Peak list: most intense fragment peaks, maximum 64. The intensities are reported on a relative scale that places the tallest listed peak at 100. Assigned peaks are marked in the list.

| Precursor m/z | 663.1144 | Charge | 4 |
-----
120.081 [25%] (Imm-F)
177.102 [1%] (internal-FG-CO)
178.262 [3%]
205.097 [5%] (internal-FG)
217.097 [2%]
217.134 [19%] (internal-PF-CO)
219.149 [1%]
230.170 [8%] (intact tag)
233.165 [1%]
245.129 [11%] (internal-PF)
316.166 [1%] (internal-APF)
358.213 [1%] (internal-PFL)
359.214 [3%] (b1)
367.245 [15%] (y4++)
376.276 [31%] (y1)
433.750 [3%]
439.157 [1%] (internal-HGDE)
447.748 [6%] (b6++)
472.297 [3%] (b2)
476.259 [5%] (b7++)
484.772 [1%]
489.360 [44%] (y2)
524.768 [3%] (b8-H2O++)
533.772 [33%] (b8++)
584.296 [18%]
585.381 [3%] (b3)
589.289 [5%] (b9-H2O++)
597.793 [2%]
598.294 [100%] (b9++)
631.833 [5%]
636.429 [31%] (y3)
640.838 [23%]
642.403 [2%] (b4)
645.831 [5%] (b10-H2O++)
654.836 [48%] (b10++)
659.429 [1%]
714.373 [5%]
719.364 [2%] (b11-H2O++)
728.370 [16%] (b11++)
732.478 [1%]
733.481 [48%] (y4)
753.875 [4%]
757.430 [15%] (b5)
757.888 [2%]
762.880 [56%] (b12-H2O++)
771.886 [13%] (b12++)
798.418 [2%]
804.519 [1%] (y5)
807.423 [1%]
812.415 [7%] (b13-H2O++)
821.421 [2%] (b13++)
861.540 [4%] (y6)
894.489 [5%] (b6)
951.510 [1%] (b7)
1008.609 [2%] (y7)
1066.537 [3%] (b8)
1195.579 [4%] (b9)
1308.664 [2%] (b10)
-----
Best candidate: [+229.1629]-EIIGDHGDEIFSVFGAPFLK[+229.1629] (prob. 0.99)
PTMs: a TMT 6/10/11-plex tag on the N-terminus and a TMT 6/10/11-plex tag on K20
Calculated mass: 2648.4256 Da
Precursor error: +1.1 ppm
Share of listed intensity explained: 88%
Bond coverage: 19 of 19

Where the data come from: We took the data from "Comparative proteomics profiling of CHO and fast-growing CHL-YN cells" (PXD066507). Organism: Cricetulus griseus. The study compares the proteomes of antibody-producing Chinese hamster lung (CHL-YN) cells, antibody-producing CHO-K1 cells and Chinese hamster lung tissue. The aim is to find which features of the fast-growing CHL-YN host come from the tissue and which are unique to the cell line. Biological triplicates of each group were TMT10plex-labelled, pooled and fractionated into 24 fractions, so each run holds all groups. Conditions of this sample: tmt channels: CHO-K1-IgG cells, CHL-YN-IgG cells, lung tissue (triplicates); fraction: 12. Digestion: trypsin. Instrument: Orbitrap Fusion Lumos, HCD.